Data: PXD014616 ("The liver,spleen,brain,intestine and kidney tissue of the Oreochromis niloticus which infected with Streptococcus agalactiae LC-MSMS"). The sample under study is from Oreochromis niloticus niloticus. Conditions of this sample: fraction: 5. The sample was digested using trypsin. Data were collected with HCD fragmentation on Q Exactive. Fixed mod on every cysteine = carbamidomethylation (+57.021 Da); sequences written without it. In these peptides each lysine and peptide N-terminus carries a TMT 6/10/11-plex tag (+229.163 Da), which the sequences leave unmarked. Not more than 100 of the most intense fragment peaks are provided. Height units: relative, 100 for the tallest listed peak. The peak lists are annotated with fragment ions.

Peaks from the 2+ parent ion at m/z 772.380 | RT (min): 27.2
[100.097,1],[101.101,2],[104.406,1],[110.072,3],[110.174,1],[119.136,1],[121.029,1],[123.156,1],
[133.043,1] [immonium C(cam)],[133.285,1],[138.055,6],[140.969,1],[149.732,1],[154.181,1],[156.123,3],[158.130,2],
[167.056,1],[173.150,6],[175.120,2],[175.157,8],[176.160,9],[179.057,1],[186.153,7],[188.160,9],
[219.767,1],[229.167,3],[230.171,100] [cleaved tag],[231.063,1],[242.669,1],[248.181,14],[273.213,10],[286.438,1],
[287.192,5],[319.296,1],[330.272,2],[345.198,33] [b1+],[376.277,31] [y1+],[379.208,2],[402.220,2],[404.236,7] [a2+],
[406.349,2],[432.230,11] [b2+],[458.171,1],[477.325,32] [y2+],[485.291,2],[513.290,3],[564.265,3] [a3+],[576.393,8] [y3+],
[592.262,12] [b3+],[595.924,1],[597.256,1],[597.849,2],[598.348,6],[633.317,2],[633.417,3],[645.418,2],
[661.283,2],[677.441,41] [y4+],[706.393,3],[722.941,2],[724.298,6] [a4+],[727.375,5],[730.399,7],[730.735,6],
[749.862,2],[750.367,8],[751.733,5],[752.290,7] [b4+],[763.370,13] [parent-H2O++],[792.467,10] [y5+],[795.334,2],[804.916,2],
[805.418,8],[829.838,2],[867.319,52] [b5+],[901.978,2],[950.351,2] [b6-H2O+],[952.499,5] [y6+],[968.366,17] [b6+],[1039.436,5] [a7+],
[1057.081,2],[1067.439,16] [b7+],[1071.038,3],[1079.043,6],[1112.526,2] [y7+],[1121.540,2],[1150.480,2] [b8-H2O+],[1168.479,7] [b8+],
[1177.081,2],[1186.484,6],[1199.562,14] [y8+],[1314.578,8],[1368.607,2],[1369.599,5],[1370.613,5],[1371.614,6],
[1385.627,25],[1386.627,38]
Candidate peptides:
1. DSCCDTVTK (almost certain, 99%)
Bond coverage: 8 of 8 | Neutral mass: 1542.745 Da